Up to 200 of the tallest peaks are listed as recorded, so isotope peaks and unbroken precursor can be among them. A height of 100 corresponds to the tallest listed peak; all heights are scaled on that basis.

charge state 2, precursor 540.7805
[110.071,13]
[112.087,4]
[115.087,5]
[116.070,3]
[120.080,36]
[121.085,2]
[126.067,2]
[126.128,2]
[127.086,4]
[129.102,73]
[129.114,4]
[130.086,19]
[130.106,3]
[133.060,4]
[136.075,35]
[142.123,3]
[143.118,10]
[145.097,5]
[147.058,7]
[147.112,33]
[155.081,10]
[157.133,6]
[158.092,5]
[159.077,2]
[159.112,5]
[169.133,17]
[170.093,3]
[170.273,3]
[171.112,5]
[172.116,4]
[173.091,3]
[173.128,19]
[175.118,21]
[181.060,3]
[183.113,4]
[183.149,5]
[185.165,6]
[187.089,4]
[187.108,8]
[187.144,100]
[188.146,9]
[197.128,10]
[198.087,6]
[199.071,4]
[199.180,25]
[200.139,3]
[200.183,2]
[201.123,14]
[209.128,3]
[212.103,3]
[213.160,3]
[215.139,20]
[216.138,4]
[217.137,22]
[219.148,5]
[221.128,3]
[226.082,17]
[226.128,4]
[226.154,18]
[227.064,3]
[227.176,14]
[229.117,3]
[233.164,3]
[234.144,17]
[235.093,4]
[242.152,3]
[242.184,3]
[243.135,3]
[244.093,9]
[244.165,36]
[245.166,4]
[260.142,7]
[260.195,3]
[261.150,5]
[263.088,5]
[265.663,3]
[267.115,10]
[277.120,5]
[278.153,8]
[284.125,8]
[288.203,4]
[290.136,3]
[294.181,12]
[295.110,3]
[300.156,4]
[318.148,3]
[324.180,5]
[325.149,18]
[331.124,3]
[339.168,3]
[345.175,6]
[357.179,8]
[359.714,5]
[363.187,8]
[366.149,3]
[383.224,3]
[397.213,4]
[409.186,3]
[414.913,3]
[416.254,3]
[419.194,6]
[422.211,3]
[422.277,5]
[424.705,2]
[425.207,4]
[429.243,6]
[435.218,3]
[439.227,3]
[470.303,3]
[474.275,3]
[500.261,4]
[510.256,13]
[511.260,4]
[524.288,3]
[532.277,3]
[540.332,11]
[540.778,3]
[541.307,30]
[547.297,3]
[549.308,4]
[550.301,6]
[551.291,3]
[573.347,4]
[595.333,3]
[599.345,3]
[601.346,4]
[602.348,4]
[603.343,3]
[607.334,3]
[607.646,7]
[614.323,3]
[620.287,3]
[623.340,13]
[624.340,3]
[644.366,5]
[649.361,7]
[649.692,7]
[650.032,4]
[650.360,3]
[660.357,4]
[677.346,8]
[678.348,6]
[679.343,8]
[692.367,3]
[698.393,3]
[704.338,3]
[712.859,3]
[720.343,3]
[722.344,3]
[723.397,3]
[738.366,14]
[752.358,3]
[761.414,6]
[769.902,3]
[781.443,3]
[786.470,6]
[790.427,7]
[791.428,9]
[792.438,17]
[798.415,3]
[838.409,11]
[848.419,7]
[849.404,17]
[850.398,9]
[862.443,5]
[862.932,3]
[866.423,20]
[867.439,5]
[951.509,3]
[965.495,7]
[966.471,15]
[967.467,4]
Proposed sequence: TLQDIFESK (secure)
Modifications: none | Calculated mass: 1079.5499 Da | Mass error: -3.2 ppm | Measured neutral mass: 1079.546 Da | Stretches of unproven order: T1-L2
Assignments: 120.080 -> F immonium, 121.085 -> F immonium M+1, 129.102 -> y1-H2O, 130.086 -> y1-NH3, 130.106 -> y1-H2O M+1, 147.112 -> y1, 187.144 -> a2, 188.146 -> a2 M+1, 197.128 -> b2-H2O, 215.139 -> b2, 234.144 -> y2, 345.175 -> y3-H2O, 357.179 -> internal LQD, 363.187 -> y3, 424.705 -> y7-H2O++, 425.207 -> y7-NH3++, 510.256 -> y4, 511.260 -> y4 M+1, 540.778 -> parent++, 623.340 -> y5, 624.340 -> y5 M+1, 738.366 -> y6, 848.419 -> y7-H2O, 849.404 -> y7-NH3, 866.423 -> y7

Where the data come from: enzyme=trypsin. Fragmentation by HCD; spectra measured on Orbitrap Exploris 480.